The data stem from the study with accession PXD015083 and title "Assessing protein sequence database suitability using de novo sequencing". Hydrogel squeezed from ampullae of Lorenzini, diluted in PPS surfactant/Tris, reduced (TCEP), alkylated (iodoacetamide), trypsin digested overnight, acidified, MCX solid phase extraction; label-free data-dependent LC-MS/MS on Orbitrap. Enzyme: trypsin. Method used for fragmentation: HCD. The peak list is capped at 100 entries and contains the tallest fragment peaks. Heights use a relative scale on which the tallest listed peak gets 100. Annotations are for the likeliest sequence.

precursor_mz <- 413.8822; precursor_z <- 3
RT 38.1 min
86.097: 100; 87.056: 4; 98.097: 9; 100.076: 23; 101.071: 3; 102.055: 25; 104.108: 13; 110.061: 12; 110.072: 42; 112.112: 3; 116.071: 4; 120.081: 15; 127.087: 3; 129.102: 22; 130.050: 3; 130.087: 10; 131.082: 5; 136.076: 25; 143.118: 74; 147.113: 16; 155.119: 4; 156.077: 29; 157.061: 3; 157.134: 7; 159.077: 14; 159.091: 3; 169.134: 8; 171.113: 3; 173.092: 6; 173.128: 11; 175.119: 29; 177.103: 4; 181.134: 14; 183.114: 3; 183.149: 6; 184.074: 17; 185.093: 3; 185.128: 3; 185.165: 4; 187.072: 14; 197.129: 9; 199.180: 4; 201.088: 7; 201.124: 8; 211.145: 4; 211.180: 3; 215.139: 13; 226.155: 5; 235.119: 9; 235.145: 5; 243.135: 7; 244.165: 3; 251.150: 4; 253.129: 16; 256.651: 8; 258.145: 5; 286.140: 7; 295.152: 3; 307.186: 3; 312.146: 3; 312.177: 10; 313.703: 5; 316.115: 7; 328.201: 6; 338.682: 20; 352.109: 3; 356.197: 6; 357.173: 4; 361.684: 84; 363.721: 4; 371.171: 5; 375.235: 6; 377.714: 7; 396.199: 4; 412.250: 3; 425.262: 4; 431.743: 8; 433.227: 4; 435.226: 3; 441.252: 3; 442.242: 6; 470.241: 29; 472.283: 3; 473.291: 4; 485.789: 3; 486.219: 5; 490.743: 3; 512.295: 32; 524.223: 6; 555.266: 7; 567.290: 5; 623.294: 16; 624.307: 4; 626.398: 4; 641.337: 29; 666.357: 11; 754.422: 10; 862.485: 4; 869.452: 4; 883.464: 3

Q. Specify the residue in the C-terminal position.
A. R, that is, arginine.

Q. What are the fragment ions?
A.
175.119	y1 +R
312.177	y2 +H
425.262	y3 +I
512.295	y4 +S
256.651	y4^2
641.337	y5 +E
754.422	y6 +I
377.714	y6^2
883.464	y7 +E
171.113	b1 +[+57.0215]-L
286.140	b2 +D
357.173	b3 +A
486.219	b4 +E
295.152	y2-NH3
624.307	y5-NH3
433.227	y7-H2O^2
143.118	a1
258.145	a2
316.115	int. DAE
86.097	Imm-L/I
102.055	Imm-E
110.072	Imm-H

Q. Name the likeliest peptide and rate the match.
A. [+57.0215]-LDAEIESIHR
Estimated confidence: high